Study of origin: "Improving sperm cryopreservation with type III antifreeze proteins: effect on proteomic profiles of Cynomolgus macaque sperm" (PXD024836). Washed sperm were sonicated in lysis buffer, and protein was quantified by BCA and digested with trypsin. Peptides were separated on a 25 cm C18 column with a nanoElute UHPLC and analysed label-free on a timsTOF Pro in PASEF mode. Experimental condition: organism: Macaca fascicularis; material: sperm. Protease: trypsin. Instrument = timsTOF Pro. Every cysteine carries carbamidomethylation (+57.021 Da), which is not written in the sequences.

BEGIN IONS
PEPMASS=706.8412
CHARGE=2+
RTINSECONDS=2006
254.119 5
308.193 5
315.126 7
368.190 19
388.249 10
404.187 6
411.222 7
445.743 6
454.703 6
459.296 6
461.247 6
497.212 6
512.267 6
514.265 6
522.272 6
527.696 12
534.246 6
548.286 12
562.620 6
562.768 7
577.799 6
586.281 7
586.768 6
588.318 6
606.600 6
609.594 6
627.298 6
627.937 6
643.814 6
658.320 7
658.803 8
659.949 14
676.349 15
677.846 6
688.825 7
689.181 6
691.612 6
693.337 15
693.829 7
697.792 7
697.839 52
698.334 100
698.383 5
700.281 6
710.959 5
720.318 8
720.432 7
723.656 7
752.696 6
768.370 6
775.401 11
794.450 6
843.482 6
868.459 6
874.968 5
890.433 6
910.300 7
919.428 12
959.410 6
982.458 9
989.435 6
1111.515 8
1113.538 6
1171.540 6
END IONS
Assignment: QLGSHDVQEMLR, probability 70%
Measured neutral mass: 1411.668 Da
Ions assigned: 368.190 = b4-H2O, 548.286 = y4, 586.281 = y10++, 676.349 = y5, 697.839 = precursor-H2O++, 698.334 = precursor-NH3++, 720.318 = b7-NH3, 775.401 = y6, 890.433 = y7, 1171.540 = y10